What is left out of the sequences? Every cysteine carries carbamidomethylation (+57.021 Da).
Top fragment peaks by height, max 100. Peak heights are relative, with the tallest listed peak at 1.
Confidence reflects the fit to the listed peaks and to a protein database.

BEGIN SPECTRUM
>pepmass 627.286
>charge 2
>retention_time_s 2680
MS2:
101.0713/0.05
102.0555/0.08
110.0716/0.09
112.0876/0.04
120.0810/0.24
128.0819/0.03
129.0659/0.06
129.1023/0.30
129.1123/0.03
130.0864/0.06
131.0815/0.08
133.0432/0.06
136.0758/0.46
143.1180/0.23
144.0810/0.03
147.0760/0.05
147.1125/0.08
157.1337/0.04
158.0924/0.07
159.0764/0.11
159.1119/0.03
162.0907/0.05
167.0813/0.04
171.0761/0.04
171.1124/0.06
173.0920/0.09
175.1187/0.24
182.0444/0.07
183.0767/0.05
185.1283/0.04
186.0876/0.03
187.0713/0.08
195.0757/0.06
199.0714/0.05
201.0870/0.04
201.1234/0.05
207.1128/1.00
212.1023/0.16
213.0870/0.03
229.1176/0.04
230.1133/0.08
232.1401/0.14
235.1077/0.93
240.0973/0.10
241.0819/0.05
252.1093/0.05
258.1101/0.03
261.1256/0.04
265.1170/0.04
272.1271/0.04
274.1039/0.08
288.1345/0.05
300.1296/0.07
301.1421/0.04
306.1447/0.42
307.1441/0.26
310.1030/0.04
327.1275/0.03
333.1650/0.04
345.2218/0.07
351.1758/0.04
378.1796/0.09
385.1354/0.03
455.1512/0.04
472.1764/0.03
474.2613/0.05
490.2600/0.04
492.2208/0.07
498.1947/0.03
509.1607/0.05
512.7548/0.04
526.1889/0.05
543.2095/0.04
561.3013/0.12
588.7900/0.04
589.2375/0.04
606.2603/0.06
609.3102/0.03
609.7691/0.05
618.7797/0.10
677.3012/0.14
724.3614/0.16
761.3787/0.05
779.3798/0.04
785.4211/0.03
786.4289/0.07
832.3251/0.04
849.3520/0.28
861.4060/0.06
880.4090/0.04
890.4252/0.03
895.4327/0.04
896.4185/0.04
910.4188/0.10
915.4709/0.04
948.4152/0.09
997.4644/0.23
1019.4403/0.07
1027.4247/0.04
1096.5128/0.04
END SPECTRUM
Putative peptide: SFAVGDANNACK [firm]
Modified residues: only the fixed ones | Formula: C51H80N16O19S | Theoretical neutral mass: 1252.5506 Da | Precursor neutral mass: 1252.557 Da | Cleavage: one end was not made by the enzyme
Labelled peaks: y1 (147.1125), y2 (307.1441), y3 (378.1796), y4 (492.2208), y5 (606.2603), y6 (677.3012), y8 (849.3520), y9 (948.4152), y10 (1019.4403), b2 (235.1077), b3 (306.1447), y1-H2O (129.1023), y1-NH3 (130.0864), y5-NH3 (589.2375), y8-NH3 (832.3251), b3-H2O (288.1345), a2 (207.1128), int(AV-CO) (143.1180), int(AN-CO) (158.0924), int(DA-CO) (159.0764), int(AV) (171.1124), int(AN) (186.0876), int(DA) (187.0713), int(ANN) (300.1296), Imm-F (120.0810), Imm-C(cam) (133.0432)

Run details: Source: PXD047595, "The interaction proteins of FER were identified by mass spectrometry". Species of origin: Arabidopsis thaliana. Recorded for this sample: genotype: FER-GFP transgenic; treatment: FER-GFP pull-down. Digestion of the proteins employed trypsin. The instrument in this experiment was Q Exactive Plus; ions were fragmented by HCD.